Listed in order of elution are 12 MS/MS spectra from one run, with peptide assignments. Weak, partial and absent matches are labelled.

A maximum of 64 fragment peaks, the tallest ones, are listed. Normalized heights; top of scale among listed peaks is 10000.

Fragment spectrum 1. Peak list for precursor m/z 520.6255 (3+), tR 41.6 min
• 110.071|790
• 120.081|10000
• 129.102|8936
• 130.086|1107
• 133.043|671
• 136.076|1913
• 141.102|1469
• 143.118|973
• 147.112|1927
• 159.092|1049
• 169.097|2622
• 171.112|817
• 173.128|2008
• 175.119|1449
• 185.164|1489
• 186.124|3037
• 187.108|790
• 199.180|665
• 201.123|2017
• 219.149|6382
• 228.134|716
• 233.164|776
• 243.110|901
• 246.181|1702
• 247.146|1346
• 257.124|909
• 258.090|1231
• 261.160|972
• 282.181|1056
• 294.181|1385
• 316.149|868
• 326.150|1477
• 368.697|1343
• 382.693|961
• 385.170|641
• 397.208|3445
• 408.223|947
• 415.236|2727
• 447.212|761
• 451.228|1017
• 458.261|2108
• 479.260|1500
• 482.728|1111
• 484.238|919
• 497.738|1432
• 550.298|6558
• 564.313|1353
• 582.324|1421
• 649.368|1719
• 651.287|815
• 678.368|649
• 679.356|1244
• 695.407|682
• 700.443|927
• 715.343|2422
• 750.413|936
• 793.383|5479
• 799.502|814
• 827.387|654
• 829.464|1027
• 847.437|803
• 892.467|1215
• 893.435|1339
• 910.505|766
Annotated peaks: y1 +K at 147.112; y2 +F at 294.181; y3 +N at 408.223; y4 +A at 479.260; y5 +A at 550.298; y6 +V at 649.368; y7 +T at 750.413; b2 +GK at 186.124; b6 at 582.324; b7 +I at 695.407; b9 +NT at 910.505; y1-H2O at 129.102; y1-NH3 at 130.086; y8-NH3 at 847.437; y13-H2O^2 at 678.368; b2-NH3 at 169.097; b6-H2O at 564.313; internal AAN at 257.124; internal PAL at 282.181; internal PALD at 397.208; imm(F) at 120.081
Peptide: GKPALDINTVAANFK picked at isotope +1
Confidence: very strong
Other possibilities: nothing close
PTMs: none
Chemical formula: C70H115N19O21
Theoretical neutral mass: 1557.8515 Da

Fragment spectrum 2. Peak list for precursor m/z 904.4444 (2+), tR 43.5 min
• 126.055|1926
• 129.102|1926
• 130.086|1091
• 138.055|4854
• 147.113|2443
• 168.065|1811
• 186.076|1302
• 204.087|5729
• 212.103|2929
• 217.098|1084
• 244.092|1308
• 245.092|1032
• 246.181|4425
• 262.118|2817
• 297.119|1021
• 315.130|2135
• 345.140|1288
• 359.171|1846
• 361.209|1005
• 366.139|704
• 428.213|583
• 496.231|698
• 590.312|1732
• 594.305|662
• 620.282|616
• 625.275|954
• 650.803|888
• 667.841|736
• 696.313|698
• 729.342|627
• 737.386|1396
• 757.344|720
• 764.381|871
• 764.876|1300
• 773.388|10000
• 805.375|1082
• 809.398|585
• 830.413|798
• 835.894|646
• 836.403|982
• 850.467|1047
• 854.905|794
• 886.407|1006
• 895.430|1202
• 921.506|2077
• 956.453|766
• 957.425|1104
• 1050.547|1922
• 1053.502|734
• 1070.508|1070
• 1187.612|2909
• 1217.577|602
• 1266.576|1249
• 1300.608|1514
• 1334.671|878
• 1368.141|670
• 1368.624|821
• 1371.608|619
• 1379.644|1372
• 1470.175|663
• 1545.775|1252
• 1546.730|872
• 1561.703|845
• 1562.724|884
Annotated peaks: y1 +K at 147.113; y2 +V at 246.181; y3 +D at 361.209; y5 +TQ at 590.312; y6 +F at 737.386; y7 +L at 850.467; y8 +A at 921.506; y9 +E at 1050.547; y10 +H at 1187.612; y10^2 at 594.305; y11 +F at 1334.671; y11^2 at 667.841; y13 +PN at 1545.775; y13^2 at 773.388; y14^2 +N at 830.413; b2 +FN at 262.118; b3 +P at 359.171; b5 +NF at 620.282; b6 +H at 757.344; b8 +EA at 957.425; b9 +L at 1070.508; b10 +F at 1217.577; b13 +TQD at 1561.703; y1-H2O at 129.102; y1-NH3 at 130.086; y13-H2O^2 at 764.381; y13-NH3^2 at 764.876; b2-NH3 at 245.092; b11-H2O at 1300.608; b11-H2O^2 at 650.803; a6 at 729.342; parent-NH3^2 at 895.430; internal NP at 212.103; internal QD at 244.092; internal TQD at 345.140; internal PNFH at 496.231; internal PNFHE at 625.275; internal PNFHEA at 696.313
Peptide: FNPNFHEALFTQDVK picked at isotope +1
Confidence: very strong
Other possibilities: nothing close
PTMs: none
Chemical formula: C84H119N21O24
Theoretical neutral mass: 1805.8737 Da

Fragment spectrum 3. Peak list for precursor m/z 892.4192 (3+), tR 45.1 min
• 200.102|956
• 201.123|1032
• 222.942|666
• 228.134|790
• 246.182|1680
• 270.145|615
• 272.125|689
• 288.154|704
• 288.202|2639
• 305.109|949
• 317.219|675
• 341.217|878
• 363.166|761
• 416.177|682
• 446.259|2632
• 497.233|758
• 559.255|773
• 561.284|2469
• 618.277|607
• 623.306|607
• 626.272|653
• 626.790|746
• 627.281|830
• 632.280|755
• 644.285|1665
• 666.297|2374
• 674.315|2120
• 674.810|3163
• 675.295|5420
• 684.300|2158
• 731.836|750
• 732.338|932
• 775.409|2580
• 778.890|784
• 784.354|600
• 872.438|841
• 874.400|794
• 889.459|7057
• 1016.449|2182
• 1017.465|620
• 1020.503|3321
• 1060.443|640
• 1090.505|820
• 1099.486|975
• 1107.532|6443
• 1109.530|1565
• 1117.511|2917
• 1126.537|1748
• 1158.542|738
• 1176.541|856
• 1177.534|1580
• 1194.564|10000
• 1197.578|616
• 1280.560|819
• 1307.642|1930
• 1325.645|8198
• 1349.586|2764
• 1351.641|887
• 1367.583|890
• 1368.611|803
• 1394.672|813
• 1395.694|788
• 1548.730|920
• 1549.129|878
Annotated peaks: y2 +VK at 246.182; y3 +A at 317.219; y4 +E at 446.259; y5 +D at 561.284; y7 +TL at 775.409; y8 +N at 889.459; y9 +M at 1020.503; y10 +S at 1107.532; y11 +S at 1194.564; y12 +L at 1307.642; y13 +S at 1394.672; b3 +AAE at 272.125; b5 +GS at 416.177; b7 +VE at 644.285; b10 +KED at 1016.449; b11 +T at 1117.511; b11^2 at 559.255; b12 +Y at 1280.560; b13 +S at 1367.583; b13^2 at 684.300; b15^2 +LS at 784.354; y8-NH3 at 872.438; y10-NH3 at 1090.505; y11-H2O at 1176.541; y11-NH3 at 1177.534; b6-H2O at 497.233; b7-H2O at 626.272; b11-H2O at 1099.486; b12-NH3^2 at 632.280; b13-H2O at 1349.586; b13-H2O^2 at 675.295; b14-H2O^2 at 731.836; b14-NH3^2 at 732.338; internal SL at 201.123; internal SLS-H2O at 270.145; internal SLS at 288.154; b7-H2O isotope at 627.281
Peptide: AAEGSVEKEDTYSLSSMNTLDEAVK picked at isotope +1
Confidence: very strong
Other possibilities: nothing close
PTMs: none
Chemical formula: C111H180N28O46S
Theoretical neutral mass: 2673.2327 Da

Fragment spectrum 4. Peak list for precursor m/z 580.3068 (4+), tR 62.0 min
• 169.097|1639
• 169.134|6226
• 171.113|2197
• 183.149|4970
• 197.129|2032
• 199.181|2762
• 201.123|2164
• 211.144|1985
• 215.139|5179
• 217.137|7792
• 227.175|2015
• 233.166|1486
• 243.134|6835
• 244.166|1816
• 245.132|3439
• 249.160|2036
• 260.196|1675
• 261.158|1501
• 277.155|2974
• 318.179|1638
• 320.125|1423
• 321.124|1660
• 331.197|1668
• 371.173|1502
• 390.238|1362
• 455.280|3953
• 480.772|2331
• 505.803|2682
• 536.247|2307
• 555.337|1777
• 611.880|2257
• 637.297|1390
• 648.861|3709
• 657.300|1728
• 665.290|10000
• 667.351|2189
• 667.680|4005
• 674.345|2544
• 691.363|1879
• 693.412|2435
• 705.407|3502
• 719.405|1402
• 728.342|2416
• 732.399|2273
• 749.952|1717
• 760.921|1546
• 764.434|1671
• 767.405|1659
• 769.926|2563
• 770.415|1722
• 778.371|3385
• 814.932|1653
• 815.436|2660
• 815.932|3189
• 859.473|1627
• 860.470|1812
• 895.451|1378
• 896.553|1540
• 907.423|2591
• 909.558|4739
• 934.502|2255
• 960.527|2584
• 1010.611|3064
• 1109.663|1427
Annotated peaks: y2 +LK at 260.196; y8 at 896.553; y12^2 at 648.861; y13^2 +L at 705.407; y14^2 +E at 769.926; b4 at 536.247; b5 +E at 665.290; b6 +L at 778.371; b7 +E at 907.423; y14-H2O^2 at 760.921; a5 at 637.297
Peptide: RYSEELELDDAVHTAILTLK picked at isotope +2
Confidence: strong
Other possibilities: nothing close
PTMs: none
Chemical formula: C102H166N26O35
Theoretical neutral mass: 2315.2009 Da

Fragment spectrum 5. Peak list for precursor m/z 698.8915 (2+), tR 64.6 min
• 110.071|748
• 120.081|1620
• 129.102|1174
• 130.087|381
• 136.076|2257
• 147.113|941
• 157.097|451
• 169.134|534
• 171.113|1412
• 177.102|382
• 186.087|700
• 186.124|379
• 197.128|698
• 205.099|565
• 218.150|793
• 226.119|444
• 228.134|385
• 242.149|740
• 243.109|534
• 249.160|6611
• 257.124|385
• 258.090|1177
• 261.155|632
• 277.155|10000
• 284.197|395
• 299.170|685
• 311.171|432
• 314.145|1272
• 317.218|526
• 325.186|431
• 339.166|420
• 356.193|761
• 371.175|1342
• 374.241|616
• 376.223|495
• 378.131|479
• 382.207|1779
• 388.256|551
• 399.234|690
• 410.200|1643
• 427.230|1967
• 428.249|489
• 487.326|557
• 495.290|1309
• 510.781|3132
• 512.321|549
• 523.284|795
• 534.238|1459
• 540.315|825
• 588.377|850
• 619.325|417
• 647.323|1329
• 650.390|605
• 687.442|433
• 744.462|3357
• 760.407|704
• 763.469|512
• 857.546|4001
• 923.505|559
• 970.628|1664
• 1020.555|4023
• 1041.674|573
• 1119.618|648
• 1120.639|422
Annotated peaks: y1 +K at 147.113; y2 +N at 261.155; y3 +L at 374.241; y4 +I at 487.326; y5 +Y at 650.390; y6 +I at 763.469; y7 +C(cam) at 923.505; y8 +P at 1020.555; y8^2 at 510.781; y9 +V at 1119.618; b2 +IY at 277.155; b3 +V at 376.223; y1-H2O at 129.102; y1-NH3 at 130.087; a2 at 249.160; internal VP-CO at 169.134; internal VP at 197.128; internal LN at 228.134; internal PC(cam) at 258.090; internal PC(cam)I at 371.175; internal PC(cam)IY at 534.238; internal PC(cam)IYI at 647.323; internal PC(cam)IYIL at 760.407; imm(Y) at 136.076
Peptide: IYVPC(cam)IYILNK picked at isotope +1
Confidence: very strong
Other possibilities: nothing close
PTMs: carbamidomethylation on C5
Chemical formula: C67H106N14O16S
Theoretical neutral mass: 1394.7632 Da

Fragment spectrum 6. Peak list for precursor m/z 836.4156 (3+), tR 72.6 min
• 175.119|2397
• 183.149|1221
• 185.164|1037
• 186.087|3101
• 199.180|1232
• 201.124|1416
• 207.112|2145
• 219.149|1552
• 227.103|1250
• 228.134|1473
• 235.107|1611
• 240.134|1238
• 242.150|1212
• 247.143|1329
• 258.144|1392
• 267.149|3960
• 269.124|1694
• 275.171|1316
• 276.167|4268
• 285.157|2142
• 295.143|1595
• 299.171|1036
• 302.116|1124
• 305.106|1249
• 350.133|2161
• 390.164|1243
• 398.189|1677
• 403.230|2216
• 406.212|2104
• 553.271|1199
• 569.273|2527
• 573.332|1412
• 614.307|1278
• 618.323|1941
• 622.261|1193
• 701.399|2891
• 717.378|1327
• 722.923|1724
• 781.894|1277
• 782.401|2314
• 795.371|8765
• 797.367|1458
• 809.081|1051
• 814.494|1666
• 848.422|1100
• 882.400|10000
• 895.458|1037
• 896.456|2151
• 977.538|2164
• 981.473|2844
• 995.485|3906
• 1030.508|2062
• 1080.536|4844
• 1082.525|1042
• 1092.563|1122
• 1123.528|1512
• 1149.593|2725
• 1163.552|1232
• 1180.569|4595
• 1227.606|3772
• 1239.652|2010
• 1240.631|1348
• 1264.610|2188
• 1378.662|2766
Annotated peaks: y2 +QK at 275.171; y3 +M at 406.212; y4 +Y at 569.273; y6 +PE at 795.371; y6^2 at 398.189; y7 +S at 882.400; y8 +L at 995.485; y10 +GQ at 1180.569; b2 +SF at 235.107; b3 +D at 350.133; b8 at 981.473; b9 +V at 1080.536; b10 +F at 1227.606; b10^2 at 614.307; y2-NH3 at 258.144; y9-H2O^2 at 553.271; y10-NH3 at 1163.552; b16-NH3^2 at 896.456; a2 at 207.112; internal GQ at 186.087; internal LS at 201.124; internal VF-CO at 219.149; internal PE at 227.103; internal QL at 242.150; internal VF at 247.143; internal VGQ at 285.157; internal GQL at 299.171; internal PEY at 390.164
Peptide: SFDFLKNEVFVGQLSPEYMQK picked at isotope +1
Confidence: very strong
Other possibilities: nothing close
PTMs: none
Chemical formula: C116H172N26O34S
Theoretical neutral mass: 2505.2250 Da

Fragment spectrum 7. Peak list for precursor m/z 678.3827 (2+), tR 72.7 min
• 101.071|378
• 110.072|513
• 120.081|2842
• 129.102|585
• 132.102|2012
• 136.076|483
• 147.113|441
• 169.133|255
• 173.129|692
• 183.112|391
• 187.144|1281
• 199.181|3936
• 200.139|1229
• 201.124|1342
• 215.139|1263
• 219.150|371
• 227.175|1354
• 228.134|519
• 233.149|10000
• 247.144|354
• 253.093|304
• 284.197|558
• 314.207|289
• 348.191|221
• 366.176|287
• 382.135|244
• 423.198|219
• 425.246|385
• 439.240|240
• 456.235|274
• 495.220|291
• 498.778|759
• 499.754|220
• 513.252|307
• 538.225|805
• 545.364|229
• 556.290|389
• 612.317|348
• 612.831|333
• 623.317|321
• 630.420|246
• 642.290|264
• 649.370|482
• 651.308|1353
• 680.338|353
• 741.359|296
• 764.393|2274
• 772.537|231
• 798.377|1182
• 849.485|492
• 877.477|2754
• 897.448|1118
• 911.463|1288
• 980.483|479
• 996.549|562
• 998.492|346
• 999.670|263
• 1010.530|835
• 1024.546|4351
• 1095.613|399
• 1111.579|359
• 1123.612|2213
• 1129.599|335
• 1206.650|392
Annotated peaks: y1 +K at 147.113; b6 at 741.359; b7 +R at 897.448; b8 +I at 1010.530; b9 +T at 1111.579; b9^2 at 556.290; imm(F) at 120.081; imm(Y) at 136.076
Peptide: M(ox)LLYGFRITPK picked at isotope +1
Confidence: very weak
Other possibilities: nothing close

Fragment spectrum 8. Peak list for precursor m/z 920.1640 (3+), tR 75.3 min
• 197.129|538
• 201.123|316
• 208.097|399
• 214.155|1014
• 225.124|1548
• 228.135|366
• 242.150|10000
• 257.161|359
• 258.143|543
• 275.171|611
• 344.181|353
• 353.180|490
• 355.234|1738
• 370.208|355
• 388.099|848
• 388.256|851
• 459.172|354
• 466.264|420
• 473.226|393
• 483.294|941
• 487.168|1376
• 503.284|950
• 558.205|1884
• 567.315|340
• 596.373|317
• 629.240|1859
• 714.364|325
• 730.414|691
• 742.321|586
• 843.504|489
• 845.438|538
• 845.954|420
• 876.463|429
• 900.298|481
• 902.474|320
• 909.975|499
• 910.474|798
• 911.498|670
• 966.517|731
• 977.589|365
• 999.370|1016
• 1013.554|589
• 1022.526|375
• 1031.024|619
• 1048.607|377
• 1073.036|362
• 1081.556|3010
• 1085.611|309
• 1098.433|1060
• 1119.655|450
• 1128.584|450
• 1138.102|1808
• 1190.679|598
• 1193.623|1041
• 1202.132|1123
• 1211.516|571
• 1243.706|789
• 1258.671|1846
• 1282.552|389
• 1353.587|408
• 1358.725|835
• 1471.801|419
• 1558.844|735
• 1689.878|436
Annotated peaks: y2 +QK at 275.171; y3 +L at 388.256; y4 +D at 503.284; y6 +NI at 730.414; y7 +L at 843.504; y9 +NK at 1085.611; y11 +SA at 1243.706; y12 +D at 1358.725; y13 +L at 1471.801; y14 +S at 1558.844; y15 +M at 1689.878; y15^2 at 845.438; y16^2 +E at 909.975; y17^2 +L at 966.517; y18^2 +E at 1031.024; y19^2 +T at 1081.556; y20^2 +I at 1138.102; y21^2 +Q at 1202.132; y22^2 +I at 1258.671; b2 +LQ at 242.150; b3 +I at 355.234; b4 +Q at 483.294; b5 +I at 596.373; y2-H2O at 257.161; y2-NH3 at 258.143; y18-NH3^2 at 1022.526; y19-NH3^2 at 1073.036; y21-NH3^2 at 1193.623; b2-NH3 at 225.124; b4-NH3 at 466.264; a2 at 214.155; internal SL at 201.123; internal LN at 228.135; internal ITE at 344.181; internal QIQ at 370.208; internal TELE at 473.226; y16^2 isotope at 910.474
Peptide: LQIQITELEMSLDSANKLNIDLQK picked at isotope +1
Confidence: very strong
Other possibilities: nothing close
PTMs: none
Chemical formula: C119H205N31O41S
Theoretical neutral mass: 2756.4630 Da

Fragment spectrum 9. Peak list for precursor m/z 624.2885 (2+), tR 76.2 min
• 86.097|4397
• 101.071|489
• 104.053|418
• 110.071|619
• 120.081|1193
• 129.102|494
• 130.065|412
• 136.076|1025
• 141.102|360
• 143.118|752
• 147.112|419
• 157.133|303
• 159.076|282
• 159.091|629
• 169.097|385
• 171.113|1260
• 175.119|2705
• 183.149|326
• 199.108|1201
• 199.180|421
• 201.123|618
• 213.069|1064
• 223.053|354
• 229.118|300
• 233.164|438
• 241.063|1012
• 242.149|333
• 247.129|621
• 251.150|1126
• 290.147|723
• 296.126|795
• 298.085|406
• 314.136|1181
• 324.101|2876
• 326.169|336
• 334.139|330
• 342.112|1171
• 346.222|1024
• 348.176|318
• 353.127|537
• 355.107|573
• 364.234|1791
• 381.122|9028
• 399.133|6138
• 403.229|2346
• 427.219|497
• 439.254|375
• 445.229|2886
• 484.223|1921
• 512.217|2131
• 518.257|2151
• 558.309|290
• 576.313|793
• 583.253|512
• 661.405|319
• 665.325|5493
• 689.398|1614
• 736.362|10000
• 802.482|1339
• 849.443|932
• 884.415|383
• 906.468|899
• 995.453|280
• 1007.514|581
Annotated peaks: y1 +R at 175.119; y2 +D at 290.147; y3 +L at 403.229; y4 +D at 518.257; y5 +F at 665.325; y6 +A at 736.362; y7 +L at 849.443; y8 +G at 906.468; y9 +T at 1007.514; b2 +C(pyrocam)P at 241.063; b3 +T at 342.112; b4 +G at 399.133; b5 +L at 512.217; b6 +A at 583.253; y8-NH3^2 at 445.229; b2-H2O at 223.053; b3-H2O at 324.101; b4-H2O at 381.122; a2 at 213.069; a5 at 484.223; internal GL-CO at 143.118; internal TG at 159.076; internal GL at 171.113; internal PT at 199.108; internal DL-CO at 201.123; internal DL at 229.118; internal GLA at 242.149; internal AFD at 334.139; imm(L/I) at 86.097; imm(F) at 120.081
Peptide: C(pyrocam)PTGLAFDLDR
Confidence: moderate
Other possibilities: nothing close

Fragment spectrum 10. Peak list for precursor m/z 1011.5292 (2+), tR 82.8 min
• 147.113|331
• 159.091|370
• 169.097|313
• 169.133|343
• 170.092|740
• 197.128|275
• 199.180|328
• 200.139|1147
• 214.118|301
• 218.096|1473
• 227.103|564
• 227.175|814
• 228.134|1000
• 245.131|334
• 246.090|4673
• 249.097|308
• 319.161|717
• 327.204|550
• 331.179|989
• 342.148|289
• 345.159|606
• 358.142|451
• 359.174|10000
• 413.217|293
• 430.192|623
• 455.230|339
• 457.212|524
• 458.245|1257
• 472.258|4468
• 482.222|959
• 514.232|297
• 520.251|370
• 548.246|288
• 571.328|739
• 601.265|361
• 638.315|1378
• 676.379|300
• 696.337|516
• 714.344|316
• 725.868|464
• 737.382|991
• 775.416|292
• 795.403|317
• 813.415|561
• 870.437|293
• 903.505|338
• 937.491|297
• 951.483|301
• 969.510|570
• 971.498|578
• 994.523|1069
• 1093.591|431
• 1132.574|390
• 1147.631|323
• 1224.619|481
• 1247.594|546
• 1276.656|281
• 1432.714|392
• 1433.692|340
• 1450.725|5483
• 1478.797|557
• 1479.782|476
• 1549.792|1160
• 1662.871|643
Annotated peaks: y1 +K at 147.113; y6 at 676.379; y8 +QV at 903.505; y10 +MI at 1147.631; y11 +E at 1276.656; y13 +TT at 1478.797; b2 +NI at 228.134; b4 +SD at 430.192; a2 at 200.139
Peptide: NISDITTEMIQVESTVLK picked at isotope +1
Confidence: weak
Other possibilities: nothing close

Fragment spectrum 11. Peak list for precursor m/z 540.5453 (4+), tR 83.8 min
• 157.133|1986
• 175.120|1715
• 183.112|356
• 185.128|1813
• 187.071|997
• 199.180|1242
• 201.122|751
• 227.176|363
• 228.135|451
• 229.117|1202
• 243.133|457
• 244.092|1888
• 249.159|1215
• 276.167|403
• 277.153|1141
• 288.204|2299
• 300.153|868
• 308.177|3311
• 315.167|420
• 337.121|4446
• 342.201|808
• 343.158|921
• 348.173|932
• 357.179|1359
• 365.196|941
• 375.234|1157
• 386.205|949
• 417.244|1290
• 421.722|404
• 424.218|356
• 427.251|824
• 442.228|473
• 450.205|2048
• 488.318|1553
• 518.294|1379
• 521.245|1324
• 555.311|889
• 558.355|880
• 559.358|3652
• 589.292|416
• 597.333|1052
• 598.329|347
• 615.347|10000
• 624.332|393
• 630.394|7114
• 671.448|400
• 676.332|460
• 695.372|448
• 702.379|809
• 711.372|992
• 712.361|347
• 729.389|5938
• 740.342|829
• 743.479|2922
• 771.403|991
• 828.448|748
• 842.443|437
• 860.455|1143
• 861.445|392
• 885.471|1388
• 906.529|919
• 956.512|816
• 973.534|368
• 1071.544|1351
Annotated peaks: y1 +R at 175.120; y2 +I at 288.204; y3 +E at 417.244; y4 +T at 518.294; y5 +P at 615.347; y5^2 at 308.177; y6 +N at 729.389; y6^2 at 365.196; y7 +V at 828.448; y8 +G at 885.471; y9 +A at 956.512; y10 +D at 1071.544; b2 +LA at 185.128; b4 +LE at 427.251; b6 +GA at 555.311; b7 +F at 702.379; b9 +SA at 860.455; b10 +L at 973.534; y5-H2O at 597.333; y5-NH3 at 598.329; y6-H2O at 711.372; y6-NH3 at 712.361; b8-H2O at 771.403; b9-H2O at 842.443; a2 at 157.133; internal EG at 187.071; internal LL-CO at 199.180; internal LD-CO at 201.122; internal LL at 227.176; internal AGV at 228.135; internal LD at 229.117; internal LE at 243.133; internal DAG at 244.092; internal LEG at 300.153; internal LLD at 342.201; internal DAGV at 343.158; internal LDAG at 357.179
Peptide: LALEGAFSALLDAGVNPTEIR picked at isotope +2
Confidence: very strong
Other possibilities: nothing close
PTMs: none
Chemical formula: C96H157N25O31
Theoretical neutral mass: 2156.1477 Da

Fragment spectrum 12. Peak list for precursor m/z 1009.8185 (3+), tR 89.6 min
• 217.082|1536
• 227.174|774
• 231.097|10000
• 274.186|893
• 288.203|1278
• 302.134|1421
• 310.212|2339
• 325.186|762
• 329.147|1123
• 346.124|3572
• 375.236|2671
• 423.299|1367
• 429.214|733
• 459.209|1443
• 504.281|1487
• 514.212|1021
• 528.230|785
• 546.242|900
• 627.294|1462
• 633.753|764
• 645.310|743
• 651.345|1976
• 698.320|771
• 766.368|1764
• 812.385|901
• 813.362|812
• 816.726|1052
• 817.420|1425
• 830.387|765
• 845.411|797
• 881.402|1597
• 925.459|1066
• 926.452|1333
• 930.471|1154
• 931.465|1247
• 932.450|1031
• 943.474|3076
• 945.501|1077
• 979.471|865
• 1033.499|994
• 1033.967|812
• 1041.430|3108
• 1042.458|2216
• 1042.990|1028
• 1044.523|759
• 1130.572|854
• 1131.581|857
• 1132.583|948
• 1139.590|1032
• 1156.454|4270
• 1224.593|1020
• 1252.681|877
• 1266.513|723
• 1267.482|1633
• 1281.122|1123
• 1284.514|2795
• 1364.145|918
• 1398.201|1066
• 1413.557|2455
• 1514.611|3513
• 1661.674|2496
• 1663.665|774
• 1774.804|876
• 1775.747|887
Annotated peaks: y2 +VR at 274.186; y3 +T at 375.236; y4 +E at 504.281; y5 +F at 651.345; y6 +D at 766.368; y7 +D at 881.402; y8 +C(cam) at 1041.430; y9 +D at 1156.454; y10 +Q at 1284.514; y11 +E at 1413.557; y12 +T at 1514.611; y13 +F at 1661.674; b2 +TD at 217.082; b3 +E at 346.124; b4 +L at 459.209; b5 +S at 546.242; b6 +V at 645.310; b8 +AN at 830.387; b9 +L at 943.474; b11 +PV at 1139.590; b12 +L at 1252.681; y10-H2O at 1266.513; y10-NH3 at 1267.482; y10-H2O^2 at 633.753; y17-NH3^2 at 1033.967; b5-H2O at 528.230; b6-H2O at 627.294; b8-H2O at 812.385; b8-NH3 at 813.362; b9-H2O at 925.459; b9-NH3 at 926.452; internal LL at 227.174; internal TE at 231.097; internal LPV at 310.212; internal NLP at 325.186; internal LPVL at 423.299
Peptide: TDELSVANLPVLLFTEQDC(cam)DDFETVR picked at isotope +1
Confidence: very strong
Other possibilities: nothing close
PTMs: carbamidomethylation on C19
Chemical formula: C131H204N32O48S
Theoretical neutral mass: 3025.4226 Da

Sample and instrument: The sample analysed here came from Psylliodes chrysocephalus. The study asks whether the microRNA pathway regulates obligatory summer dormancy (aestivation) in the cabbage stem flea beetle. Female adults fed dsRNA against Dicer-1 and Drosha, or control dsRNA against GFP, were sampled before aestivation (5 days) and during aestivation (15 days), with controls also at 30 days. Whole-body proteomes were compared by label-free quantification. Conditions of this sample: material: whole body, adult females (pool of 4). Enzyme: trypsin. Spectra were acquired by HCD fragmentation; the instrument was Q Exactive.